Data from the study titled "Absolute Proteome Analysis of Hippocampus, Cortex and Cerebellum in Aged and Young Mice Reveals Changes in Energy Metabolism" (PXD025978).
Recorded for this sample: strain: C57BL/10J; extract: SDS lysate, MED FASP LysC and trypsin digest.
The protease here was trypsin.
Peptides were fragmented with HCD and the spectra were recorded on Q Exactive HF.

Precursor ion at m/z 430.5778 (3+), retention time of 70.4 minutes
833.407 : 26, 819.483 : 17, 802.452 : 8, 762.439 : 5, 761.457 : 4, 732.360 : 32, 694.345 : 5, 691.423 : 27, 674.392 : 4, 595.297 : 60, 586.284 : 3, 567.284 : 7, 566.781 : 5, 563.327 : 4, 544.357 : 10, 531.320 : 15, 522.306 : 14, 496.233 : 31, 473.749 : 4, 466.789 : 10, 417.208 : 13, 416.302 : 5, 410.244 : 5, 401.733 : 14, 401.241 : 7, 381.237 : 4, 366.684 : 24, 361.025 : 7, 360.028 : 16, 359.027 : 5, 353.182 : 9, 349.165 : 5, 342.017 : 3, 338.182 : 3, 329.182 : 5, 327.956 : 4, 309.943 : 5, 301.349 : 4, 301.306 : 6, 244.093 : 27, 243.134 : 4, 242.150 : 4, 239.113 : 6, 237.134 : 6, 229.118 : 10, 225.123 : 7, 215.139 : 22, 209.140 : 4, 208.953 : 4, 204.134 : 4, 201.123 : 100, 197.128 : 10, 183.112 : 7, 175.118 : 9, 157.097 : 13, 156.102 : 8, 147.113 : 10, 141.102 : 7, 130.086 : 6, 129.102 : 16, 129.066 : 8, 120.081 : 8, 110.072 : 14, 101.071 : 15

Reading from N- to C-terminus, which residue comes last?
That is lysine (K).

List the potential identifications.
* DIEIQFQRLK (confidence 0.99)

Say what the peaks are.
147.113: y1, 416.302: y3, 544.357: y4, 691.423: y5, 819.483: y6, 410.244: y6^2+, 466.789: y7^2+, 229.118: b2, 129.102: y1-18, 130.086: y1-17, 674.392: y5-17, 802.452: y6-17, 401.733: y6-17^2+, 522.306: y8-18^2+, 201.123: a2, 101.071: immonium Q, 120.081: immonium F
Probable co-eluting peptide: VGADLTHVFCAR/3 at m/z 430.22, with 157.097: b2, 175.118: y1, 349.165: y3, 496.233: y4, 732.360: y6, 833.407: y7